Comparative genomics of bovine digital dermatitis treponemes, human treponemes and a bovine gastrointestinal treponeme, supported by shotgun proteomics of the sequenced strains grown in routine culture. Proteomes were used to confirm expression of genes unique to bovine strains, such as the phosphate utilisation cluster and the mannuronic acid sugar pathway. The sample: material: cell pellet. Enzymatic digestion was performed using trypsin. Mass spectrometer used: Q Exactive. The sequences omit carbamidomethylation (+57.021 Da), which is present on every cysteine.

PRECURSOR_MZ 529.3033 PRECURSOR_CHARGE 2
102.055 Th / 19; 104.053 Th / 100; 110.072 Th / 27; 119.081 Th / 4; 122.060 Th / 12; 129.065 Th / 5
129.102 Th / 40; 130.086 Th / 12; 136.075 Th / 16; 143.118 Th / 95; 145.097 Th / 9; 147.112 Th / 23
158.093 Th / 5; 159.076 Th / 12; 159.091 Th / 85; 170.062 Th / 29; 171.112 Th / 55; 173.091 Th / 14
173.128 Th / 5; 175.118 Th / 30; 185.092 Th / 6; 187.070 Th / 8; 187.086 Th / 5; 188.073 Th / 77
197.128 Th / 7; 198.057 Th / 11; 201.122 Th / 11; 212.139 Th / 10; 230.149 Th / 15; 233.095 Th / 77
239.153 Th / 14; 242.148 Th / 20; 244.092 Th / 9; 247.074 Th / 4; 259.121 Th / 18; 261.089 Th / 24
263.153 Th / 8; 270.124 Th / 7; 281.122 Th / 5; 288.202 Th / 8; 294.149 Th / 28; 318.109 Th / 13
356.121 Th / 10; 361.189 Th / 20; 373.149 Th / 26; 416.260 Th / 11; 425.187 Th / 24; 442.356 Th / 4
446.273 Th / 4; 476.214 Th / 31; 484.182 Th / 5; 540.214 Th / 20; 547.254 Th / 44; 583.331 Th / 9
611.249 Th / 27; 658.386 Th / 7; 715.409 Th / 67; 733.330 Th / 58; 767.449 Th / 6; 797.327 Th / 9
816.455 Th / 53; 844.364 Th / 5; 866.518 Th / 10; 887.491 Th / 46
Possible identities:
1. GLATGEIQLR, probability 0.99
Modified residues: none
Calculated monoisotopic mass: 1056.5928 Da
Matched intensity: 28%
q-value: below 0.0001
Neutral mass: 1056.592 Da
Residues the ladder does not order: G1-L2, E6-I7
Assigned peaks:
- 175.118: y1
- 288.202: y2
- 416.260: y3
- 658.386: y5
- 715.409: y6
- 816.455: y7
- 887.491: y8
- 171.112: b2
- 242.148: b3
- 158.093: y1-NH3
- 143.118: a2
- 102.055: imm(E)
Probable second peptide in the scan: MEWADMM[Oxidation]K/2 at m/z 529.21, with y1 147.112, b2 261.089, y2 294.149, y3 425.187, y4 540.214, y5 611.249, y6 797.327